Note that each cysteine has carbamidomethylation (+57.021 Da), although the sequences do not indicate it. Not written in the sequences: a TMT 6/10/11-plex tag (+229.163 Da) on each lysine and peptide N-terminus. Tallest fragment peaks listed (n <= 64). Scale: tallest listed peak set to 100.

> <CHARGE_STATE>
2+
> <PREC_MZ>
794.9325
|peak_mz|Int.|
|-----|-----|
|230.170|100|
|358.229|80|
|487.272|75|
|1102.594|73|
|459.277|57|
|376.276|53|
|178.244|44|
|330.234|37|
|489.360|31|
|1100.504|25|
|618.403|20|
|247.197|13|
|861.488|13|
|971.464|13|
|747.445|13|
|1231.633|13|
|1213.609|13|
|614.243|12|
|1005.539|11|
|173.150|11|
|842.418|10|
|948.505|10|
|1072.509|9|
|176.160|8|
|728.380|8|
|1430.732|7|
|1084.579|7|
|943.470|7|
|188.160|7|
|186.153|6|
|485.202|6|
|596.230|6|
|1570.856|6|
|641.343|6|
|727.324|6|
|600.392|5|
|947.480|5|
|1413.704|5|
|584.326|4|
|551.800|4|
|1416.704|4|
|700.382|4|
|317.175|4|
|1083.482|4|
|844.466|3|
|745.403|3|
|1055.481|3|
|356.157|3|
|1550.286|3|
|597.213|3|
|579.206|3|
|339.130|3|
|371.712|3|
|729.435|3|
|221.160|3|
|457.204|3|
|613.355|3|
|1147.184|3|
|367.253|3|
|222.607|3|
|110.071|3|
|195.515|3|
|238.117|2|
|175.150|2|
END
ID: QEPGSNEEIK, probability 99%
Chemical formula: C62[13C]8H115N15[15N]2O24; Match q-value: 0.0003; Source protein: Phospholipid hydroperoxide glutathione peroxidase GPX4 (GPX4, P36969); Residues: 108-117; Neutral mass: 1587.850 Da; Order not shown by the fragments: none
Fragment annotation: {"tag ion": 230.170, "a1": 330.234, "internal PGSN": 356.157, "b1": 358.229, "y1": 376.276, "a2": 459.277, "internal PGSNE": 485.202, "b2": 487.272, "y2": 489.360, "y8^2": 551.800, "b3": 584.326, "y3-H2O": 600.392, "a4": 613.355, "internal PGSNEE": 614.243, "y3": 618.403, "b4": 641.343, "a5": 700.382, "b5": 728.380, "y4-H2O": 729.435, "y4": 747.445, "b6": 842.418, "y5-NH3": 844.466, "y5": 861.488, "a7": 943.470, "b7": 971.464, "y7": 1005.539, "a8": 1072.509, "b8-NH3": 1083.482, "y8-H2O": 1084.579, "b8": 1100.504, "y8": 1102.594, "y9": 1231.633}

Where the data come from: Species: Homo sapiens. Recorded for this sample: material: secretome (cell culture supernatant). Digestion of the proteins employed trypsin. MS instrument: Q Exactive.